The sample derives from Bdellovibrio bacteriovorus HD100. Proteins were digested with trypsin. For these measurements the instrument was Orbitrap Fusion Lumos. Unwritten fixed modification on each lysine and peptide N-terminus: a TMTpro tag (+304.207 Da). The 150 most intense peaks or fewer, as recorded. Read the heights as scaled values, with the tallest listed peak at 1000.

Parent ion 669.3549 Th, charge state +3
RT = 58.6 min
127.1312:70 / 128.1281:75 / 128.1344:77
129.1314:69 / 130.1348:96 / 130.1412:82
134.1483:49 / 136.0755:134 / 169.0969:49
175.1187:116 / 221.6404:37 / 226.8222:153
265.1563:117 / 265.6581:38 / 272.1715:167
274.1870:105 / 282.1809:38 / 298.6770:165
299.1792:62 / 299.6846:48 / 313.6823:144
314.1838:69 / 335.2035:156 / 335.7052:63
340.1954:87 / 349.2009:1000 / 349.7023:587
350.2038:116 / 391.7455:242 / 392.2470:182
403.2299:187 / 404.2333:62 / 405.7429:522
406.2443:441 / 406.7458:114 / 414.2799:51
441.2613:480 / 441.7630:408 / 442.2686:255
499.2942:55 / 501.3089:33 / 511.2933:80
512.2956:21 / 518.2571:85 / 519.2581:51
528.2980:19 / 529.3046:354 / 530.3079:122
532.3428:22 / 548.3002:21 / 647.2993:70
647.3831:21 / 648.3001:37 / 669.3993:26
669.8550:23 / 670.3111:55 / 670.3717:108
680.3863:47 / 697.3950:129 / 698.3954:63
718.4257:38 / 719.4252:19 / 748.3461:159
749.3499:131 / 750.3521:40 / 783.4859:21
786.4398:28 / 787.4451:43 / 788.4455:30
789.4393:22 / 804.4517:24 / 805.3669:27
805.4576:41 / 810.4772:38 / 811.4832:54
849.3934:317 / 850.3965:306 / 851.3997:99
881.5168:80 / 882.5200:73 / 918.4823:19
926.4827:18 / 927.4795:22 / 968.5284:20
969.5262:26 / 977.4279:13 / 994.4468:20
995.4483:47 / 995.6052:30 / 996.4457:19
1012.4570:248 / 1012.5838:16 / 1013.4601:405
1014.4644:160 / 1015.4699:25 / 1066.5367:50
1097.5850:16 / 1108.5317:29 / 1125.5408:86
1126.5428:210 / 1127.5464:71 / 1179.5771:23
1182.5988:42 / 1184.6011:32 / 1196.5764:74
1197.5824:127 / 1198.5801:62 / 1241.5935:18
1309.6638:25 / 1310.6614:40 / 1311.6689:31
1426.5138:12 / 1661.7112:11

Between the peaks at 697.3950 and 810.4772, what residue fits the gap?
A residue mass of 113.0841, that of leucine or isoleucine (L/I), matches the observed gap of 113.0822.

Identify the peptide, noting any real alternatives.
* HSPALALYTTEDVER - 0.99

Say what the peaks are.
- 175.1187: y1
- 403.2299: y3
- 518.2571: y4
- 647.2993: y5
- 748.3461: y6
- 849.3934: y7
- 1012.4570: y8
- 1125.5408: y9
- 1196.5764: y10
- 1309.6638: y11
- 221.6404: b1++
- 529.3046: b2
- 265.1563: b2++
- 313.6823: b3++
- 697.3950: b4
- 349.2009: b4++
- 810.4772: b5
- 405.7429: b5++
- 881.5168: b6
- 441.2613: b6++
- 680.3863: b10++
- 994.4468: y8-H2O
- 511.2933: b2-H2O
- 340.1954: b4-H2O++
- 414.2799: a1
- 501.3089: a2
- 669.3993: a4
- 169.0969: internal-PA
- 282.1809: internal-PAL
- 136.0755: immonium Y
- 127.1312: reporter ion
- 128.1281: reporter ion
- 128.1344: reporter ion
- 129.1314: reporter ion
- 130.1348: reporter ion
- 130.1412: reporter ion
- 134.1483: reporter ion
- 265.6581: b2++ M+1
- 314.1838: b3++ M+1
- 349.7023: b4++ M+1
- 350.2038: b4++ M+2
- 404.2333: y3 M+1
- 406.2443: b5++ M+1
- 406.7458: b5++ M+2
- 441.7630: b6++ M+1
- 442.2686: b6++ M+2
- 512.2956: b2-H2O M+1
- 519.2581: y4 M+1
- 530.3079: b2 M+1
- 648.3001: y5 M+1
- 698.3954: b4 M+1
- 749.3499: y6 M+1
- 750.3521: y6 M+2
- 850.3965: y7 M+1
- 851.3997: y7 M+2
- 882.5200: b6 M+1
- 1310.6614: y11 M+1
- 1311.6689: y11 M+2

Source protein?
Predicted exonuclease of the beta-lactamase family (Bd2036, Q6MLH4), residues 118 to 132.

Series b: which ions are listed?
b1, b2, b3, b4, b5, b6 and b10.